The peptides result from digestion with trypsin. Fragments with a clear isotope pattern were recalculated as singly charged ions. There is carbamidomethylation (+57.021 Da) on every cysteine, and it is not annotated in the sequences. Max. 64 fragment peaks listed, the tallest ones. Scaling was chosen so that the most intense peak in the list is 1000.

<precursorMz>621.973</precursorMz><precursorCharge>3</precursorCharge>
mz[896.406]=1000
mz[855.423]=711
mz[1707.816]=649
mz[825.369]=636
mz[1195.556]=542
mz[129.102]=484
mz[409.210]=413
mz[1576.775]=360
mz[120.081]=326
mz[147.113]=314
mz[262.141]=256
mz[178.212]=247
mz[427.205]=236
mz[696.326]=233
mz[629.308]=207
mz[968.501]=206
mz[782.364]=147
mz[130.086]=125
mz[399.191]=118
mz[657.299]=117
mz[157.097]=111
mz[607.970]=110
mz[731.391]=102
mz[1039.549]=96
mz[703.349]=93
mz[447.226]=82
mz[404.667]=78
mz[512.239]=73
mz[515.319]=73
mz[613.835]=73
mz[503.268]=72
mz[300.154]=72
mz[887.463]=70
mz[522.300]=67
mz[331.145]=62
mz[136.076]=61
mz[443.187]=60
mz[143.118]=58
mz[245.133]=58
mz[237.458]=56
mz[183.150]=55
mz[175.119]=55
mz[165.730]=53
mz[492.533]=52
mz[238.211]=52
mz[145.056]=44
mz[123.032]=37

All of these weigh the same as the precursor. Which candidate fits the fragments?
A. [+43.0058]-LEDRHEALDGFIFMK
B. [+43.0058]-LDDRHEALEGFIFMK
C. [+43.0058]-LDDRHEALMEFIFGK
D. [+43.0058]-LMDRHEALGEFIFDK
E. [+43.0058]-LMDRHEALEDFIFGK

D fits best. Matched ions (b and y): 3 for A, 3 for B, 3 for C, 15 for D and 11 for E.

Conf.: 90%
Fragment assignments: b7+ = 896.406 | y7+ = 855.423 | y14+ = 1707.816 | b6+ = 825.369 | b10+ = 1195.556 | a1+ = 129.102 | y3+ = 409.210 | y13+ = 1576.775 | imm F = 120.081 | y1+ = 147.113 | y2+ = 262.141 | b5+ = 696.326 | y8+ = 968.501 | y1-NH3+ = 130.086 | b1+ = 157.097 | y12++ = 731.391 | y9+ = 1039.549 | int(LGEF) = 447.226 | int(LGE) = 300.154 | y4+ = 522.300